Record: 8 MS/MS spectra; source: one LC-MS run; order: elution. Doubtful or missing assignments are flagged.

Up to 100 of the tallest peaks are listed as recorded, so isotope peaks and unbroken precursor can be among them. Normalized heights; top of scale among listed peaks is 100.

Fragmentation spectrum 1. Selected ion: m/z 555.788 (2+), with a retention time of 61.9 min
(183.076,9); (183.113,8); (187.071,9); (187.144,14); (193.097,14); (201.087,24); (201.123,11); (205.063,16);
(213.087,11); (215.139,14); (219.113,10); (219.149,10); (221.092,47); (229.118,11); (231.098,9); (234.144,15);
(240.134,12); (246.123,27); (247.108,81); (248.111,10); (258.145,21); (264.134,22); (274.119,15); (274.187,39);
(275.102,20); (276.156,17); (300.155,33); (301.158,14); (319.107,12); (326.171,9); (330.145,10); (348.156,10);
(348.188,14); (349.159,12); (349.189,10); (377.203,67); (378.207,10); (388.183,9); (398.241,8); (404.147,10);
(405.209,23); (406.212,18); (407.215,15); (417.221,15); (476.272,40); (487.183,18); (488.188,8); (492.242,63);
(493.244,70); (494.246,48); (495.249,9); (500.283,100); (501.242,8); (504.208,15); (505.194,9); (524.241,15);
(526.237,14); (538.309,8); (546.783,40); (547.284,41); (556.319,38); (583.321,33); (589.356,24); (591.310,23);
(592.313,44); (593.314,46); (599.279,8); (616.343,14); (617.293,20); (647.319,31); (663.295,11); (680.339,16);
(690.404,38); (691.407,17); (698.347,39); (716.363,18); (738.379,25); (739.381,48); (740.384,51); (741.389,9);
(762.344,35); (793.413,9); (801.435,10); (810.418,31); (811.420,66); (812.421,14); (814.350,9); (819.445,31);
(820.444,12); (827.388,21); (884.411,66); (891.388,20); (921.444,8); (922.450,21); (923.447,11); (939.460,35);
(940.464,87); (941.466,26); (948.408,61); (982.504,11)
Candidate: QYETIVTEK
Estimated confidence: confident
Bond coverage: 7 of 8
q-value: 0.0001
Organism: Chlorobaculum tepidum
Stretches of unproven order: E8-K9
Ions assigned: 258.145: y2-H2O | 264.134: a2 | 274.119: b2-H2O | 275.102: b2-NH3 | 276.156: y2 | 377.203: y3 | 378.207: y3 13C | 404.147: b3-NH3 | 476.272: y4 | 504.208: b4-H2O | 505.194: b4-NH3 | 546.783: precursor-H2O 2+ | 547.284: precursor-H2O 2+ 13C | 589.356: y5 | 617.293: b5-H2O | 690.404: y6 | 691.407: y6 13C | 716.363: b6-H2O | 801.435: y7-H2O | 819.445: y7 | 820.444: y7 13C | 982.504: y8
Likely co-fragmented peptide: AVEAFVSGNSK, charge 2, m/z 554.79; its peaks: 234.144: y2 | 300.155: b3 | 348.188: y3 | 405.209: y4 | 492.242: y5 | 591.310: y6 | 738.379: y7

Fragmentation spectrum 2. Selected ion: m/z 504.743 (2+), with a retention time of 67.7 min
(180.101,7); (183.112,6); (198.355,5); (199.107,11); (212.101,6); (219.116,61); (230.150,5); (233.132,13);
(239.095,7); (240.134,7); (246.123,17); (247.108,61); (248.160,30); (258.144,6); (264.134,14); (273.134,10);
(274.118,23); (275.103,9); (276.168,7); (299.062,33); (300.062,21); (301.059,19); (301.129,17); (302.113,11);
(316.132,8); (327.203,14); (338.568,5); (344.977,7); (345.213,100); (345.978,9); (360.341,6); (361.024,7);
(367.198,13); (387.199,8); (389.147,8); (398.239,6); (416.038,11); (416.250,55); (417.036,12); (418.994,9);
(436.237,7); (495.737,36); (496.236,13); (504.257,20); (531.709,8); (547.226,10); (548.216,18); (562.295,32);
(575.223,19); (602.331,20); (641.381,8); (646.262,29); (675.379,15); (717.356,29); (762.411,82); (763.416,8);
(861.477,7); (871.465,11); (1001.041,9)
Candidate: QYDWAPTK
Estimated confidence: confident
Bond coverage: 5 of 7
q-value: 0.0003
Organism: Chlorobaculum tepidum
Stretches of unproven order: Q1-Y2, T7-K8
Ions assigned: 230.150: y2-H2O | 248.160: y2 | 264.134: a2 | 274.118: b2-H2O | 275.103: b2-NH3 | 327.203: y3-H2O | 345.213: y3 | 389.147: b3-H2O | 398.239: y4-H2O | 416.250: y4 | 495.737: precursor-H2O 2+ | 496.236: precursor-H2O 2+ 13C | 575.223: b4-H2O | 602.331: y5 | 646.262: b5-H2O | 717.356: y6
Likely co-fragmented peptide: M[+15.9949]VSISNVSR, charge 2, m/z 504.76; its peaks: 562.295: y5 | 675.379: y6 | 762.411: y7 | 861.477: y8

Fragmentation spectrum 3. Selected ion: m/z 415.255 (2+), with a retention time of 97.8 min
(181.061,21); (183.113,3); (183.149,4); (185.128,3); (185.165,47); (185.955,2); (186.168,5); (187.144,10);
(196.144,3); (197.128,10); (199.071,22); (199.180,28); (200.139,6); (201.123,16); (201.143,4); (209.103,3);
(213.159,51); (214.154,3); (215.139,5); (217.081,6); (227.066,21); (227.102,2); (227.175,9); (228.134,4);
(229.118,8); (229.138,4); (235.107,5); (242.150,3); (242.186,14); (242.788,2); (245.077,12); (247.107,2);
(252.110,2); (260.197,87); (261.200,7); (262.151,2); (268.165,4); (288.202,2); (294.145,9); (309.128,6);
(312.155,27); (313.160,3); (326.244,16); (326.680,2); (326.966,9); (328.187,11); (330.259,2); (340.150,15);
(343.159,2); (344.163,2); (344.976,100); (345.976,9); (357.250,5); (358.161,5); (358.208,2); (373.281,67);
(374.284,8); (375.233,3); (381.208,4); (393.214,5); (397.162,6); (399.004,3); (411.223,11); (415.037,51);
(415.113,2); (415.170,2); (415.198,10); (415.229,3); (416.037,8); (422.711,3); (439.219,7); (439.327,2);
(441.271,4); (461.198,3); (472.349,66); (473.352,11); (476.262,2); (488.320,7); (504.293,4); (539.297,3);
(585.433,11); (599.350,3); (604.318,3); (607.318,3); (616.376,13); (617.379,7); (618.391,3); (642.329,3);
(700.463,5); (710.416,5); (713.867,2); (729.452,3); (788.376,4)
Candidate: EDIVLLK
Estimated confidence: confident
Bond coverage: 5 of 6
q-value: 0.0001
Organism: Chlorobaculum tepidum
Stretches of unproven order: L6-K7
Ions assigned: 217.081: a2 | 227.066: b2-H2O | 242.186: y2-H2O | 245.077: b2 | 260.197: y2 | 261.200: y2 13C | 326.244: int(IVL) | 328.187: int(DIV) | 340.150: b3-H2O | 358.161: b3 | 373.281: y3 | 374.284: y3 13C | 439.219: b4-H2O | 439.327: int(IVLL) | 441.271: int(DIVL) | 472.349: y4 | 473.352: y4 13C | 585.433: y5 | 700.463: y6

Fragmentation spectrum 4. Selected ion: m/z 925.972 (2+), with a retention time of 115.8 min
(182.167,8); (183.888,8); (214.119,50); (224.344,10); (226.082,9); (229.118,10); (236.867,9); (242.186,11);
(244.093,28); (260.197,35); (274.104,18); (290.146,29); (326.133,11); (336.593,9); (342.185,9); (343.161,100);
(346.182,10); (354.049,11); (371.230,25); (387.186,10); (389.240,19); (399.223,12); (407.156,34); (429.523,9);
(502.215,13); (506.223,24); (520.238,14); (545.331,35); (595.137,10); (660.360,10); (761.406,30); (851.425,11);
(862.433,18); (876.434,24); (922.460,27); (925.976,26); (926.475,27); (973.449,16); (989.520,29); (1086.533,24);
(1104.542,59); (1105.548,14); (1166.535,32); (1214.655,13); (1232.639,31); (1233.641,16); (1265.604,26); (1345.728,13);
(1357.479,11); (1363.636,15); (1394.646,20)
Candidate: VNEYLKDLDTDGVEIK
Estimated confidence: confident
Bond coverage: 13 of 15
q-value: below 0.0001
Organism: Chlorobaculum tepidum
Stretches of unproven order: V1-N2, I15-K16
Ions assigned: 214.119: b2 | 226.082: int(NE-H2O) | 229.118: int(DL) | 242.186: y2-H2O | 244.093: int(NE) | 260.197: y2 | 274.104: int(TDG) | 326.133: b3-NH3 | 343.161: b3 | 371.230: y3-H2O | 389.240: y3 | 399.223: int(GVEI) | 407.156: int(NEY) | 506.223: b4 | 520.238: int(NEYL) | 545.331: y5 | 660.360: y6 | 761.406: y7 | 862.433: b7 | 876.434: y8 | 925.976: precursor 2+ | 926.475: precursor 2+ 13C | 989.520: y9 | 1086.533: y10-H2O | 1104.542: y10 | 1105.548: y10 13C | 1232.639: y11 | 1233.641: y11 13C | 1345.728: y12 | 1363.636: b12
Likely co-fragmented peptide: LASDAEVDEAAVYLDDR, charge 2, m/z 926.43; its peaks: 290.146: y2 | 387.186: b4 | 851.425: y7 | 922.460: y8 | 1166.535: y10 | 1265.604: y11 | 1394.646: y12

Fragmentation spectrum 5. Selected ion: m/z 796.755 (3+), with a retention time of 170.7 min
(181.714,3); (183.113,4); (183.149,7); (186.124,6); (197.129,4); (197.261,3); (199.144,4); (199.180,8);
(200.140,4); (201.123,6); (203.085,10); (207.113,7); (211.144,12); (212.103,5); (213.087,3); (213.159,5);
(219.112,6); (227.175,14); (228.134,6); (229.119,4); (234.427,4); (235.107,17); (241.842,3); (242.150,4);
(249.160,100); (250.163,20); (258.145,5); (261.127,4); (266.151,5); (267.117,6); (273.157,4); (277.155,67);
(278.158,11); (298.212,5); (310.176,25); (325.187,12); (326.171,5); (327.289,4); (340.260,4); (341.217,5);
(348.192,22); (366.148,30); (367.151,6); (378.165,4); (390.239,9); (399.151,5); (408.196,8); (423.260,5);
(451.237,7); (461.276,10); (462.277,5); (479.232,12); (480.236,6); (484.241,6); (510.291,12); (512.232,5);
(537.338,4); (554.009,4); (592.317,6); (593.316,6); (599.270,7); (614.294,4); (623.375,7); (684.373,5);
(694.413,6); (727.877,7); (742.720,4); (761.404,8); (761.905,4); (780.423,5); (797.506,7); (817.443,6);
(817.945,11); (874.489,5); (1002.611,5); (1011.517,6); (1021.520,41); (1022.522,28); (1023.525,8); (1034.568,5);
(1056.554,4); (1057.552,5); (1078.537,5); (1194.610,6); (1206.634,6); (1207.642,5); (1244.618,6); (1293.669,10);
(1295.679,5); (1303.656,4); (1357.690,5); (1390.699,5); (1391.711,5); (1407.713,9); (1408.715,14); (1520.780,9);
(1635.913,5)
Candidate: LYMAYILLNSGKPDDALSIYK
Estimated confidence: confident
Bond coverage: 13 of 20
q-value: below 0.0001
Organism: Chlorobaculum tepidum
Stretches of unproven order: L1-Y2, Y5-I6, G11-K12, P13-D15, Y20-K21
Ions assigned: 183.113: int(LS-H2O) | 186.124: int(GK) | 199.180: int(IL-CO) | 200.140: int(LN-CO) | 201.123: int(LS) | 203.085: int(MA) | 207.113: int(AY-CO) | 213.087: int(PD) | 227.175: int(IL) | 228.134: int(LN) | 235.107: int(AY) | 249.160: a2 | 250.163: a2 13C | 273.157: int(SGK) | 277.155: b2 | 278.158: b2 13C | 310.176: y2 | 340.260: int(ILL) | 341.217: int(LLN) | 348.192: int(AYI) | 366.148: int(YMA) | 367.151: int(YMA) 13C | 390.239: int(YIL) | 399.151: int(PDDA) | 408.196: b3 | 423.260: y3 | 451.237: a4 | 461.276: int(AYIL) | 462.277: int(AYIL) 13C | 479.232: b4 | 480.236: b4 13C | 510.291: y4 | 512.232: int(PDDAL) | 599.270: int(PDDALS) | 623.375: y5 | 684.373: b12 2+ | 694.413: y6 | 817.443: y15 2+ | 1021.520: y9 | 1022.522: y9 13C | 1023.525: y9 13C2 | 1056.554: y19 2+ | 1206.634: y11 | 1207.642: y11 13C | 1293.669: y12 | 1407.713: y13 | 1408.715: y13 13C

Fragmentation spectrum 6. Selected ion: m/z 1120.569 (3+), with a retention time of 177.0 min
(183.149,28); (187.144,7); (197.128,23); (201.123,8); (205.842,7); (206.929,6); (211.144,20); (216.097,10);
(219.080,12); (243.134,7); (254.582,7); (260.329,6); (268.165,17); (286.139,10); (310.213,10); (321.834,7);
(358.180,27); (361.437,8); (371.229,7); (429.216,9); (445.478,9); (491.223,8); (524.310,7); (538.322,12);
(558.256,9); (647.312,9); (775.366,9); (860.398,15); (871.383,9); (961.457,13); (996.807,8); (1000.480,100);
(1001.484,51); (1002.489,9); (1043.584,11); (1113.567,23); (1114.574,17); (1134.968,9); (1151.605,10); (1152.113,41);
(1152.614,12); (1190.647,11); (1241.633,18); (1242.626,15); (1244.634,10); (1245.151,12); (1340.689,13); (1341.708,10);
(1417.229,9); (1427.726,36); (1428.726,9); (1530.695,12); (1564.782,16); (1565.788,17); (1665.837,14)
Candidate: GLPIM[+15.9949]AESGWPVILDVTHSVQLPGAGAGVSGGDR
Estimated confidence: fairly confident
Bond coverage: 13 of 33
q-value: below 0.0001
Organism: Chlorobaculum tepidum
Stretches of unproven order: G1-P3, I4-G9, P11-V16, P23-A25, G26-A27, G28-V29, S30-R34
Ions assigned: 183.149: int(LP-CO) | 197.128: int(PV) | 201.123: int(VT) | 211.144: int(LP) | 219.080: int(M[+15.9949]A) | 268.165: b3 | 310.213: int(PVI) | 358.180: int(PIM[+15.9949]) | 429.216: int(PIM[+15.9949]A) | 491.223: y5 | 538.322: int(PVILD) | 558.256: int(PIM[+15.9949]AE) | 647.312: y7 | 775.366: y9 | 1000.480: y12 | 1001.484: y12 13C | 1002.489: y12 13C2 | 1113.567: y13 | 1114.574: y13 13C | 1151.605: y24 2+ | 1241.633: y14 | 1244.634: y25 2+ | 1340.689: y15 | 1427.726: y16 | 1428.726: y16 13C | 1564.782: y17 | 1565.788: y17 13C | 1665.837: y18

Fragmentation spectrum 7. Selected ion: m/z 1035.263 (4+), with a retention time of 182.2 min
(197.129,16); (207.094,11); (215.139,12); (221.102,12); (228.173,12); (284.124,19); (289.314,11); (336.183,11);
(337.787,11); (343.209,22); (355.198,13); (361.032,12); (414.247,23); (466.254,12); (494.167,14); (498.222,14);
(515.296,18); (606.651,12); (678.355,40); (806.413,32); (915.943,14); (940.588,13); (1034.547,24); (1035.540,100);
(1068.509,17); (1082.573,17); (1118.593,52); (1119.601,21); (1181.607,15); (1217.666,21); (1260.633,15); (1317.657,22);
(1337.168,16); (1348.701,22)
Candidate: LAPPPAQASGGGFTLQFGSFDSITNAEQMVAQLQYTAPAR
Estimated confidence: tentative
Ions assigned: 197.129: int(TL-H2O) | 215.139: int(TL) | 343.209: y3 | 414.247: y4 | 515.296: y5 | 678.355: y6 | 806.413: y7 | 1118.593: y10 | 1119.601: y10 13C | 1217.666: y11 | 1348.701: y12

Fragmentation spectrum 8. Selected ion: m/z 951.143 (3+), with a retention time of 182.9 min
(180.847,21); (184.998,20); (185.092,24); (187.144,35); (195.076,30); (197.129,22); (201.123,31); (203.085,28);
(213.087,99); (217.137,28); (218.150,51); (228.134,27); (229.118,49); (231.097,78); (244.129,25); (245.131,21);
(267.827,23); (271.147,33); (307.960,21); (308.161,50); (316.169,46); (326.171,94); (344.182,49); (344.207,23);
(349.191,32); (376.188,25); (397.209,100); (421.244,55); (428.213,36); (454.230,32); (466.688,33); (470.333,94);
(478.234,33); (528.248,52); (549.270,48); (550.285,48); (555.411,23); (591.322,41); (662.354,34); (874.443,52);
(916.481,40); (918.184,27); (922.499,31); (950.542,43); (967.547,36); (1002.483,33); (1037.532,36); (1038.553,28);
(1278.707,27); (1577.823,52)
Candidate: ETIAMLIDADNSPSDKIDFILAEMAK
Estimated confidence: fairly confident
Bond coverage: 11 of 25
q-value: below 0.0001
Organism: Chlorobaculum tepidum
Stretches of unproven order: E1-T2, A4-S12, P13-D15, K16-I17, F19-I20, A25-K26
Ions assigned: 185.092: int(SP) | 201.123: y2-NH3 | 203.085: int(AM) | 213.087: b2-H2O | 217.137: int(ML-CO) | 218.150: y2 | 229.118: int(ID) | 231.097: b2 | 244.129: int(DK) | 245.131: int(ML) | 316.169: int(IAM) | 326.171: b3-H2O | 344.182: b3 | 349.191: y3 | 376.188: int(IDF) | 397.209: b4-H2O | 428.213: int(PSDK) | 478.234: y4 | 528.248: b5-H2O | 549.270: y5 | 662.354: y6 | 874.443: y24 3+ | 922.499: y8 | 1037.532: y9 | 1278.707: y11 | 1577.823: y14

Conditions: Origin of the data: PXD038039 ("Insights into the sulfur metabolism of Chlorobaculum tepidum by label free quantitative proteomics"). Organism(s): Chlorobaculum tepidum TLS. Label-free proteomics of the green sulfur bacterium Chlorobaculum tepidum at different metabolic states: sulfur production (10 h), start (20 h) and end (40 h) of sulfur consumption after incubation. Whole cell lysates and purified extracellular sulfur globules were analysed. Conditions of this sample: material: whole cell lysate; time: 40 hours post incubation. The proteins were cleaved with trypsin. Frag. method: HCD.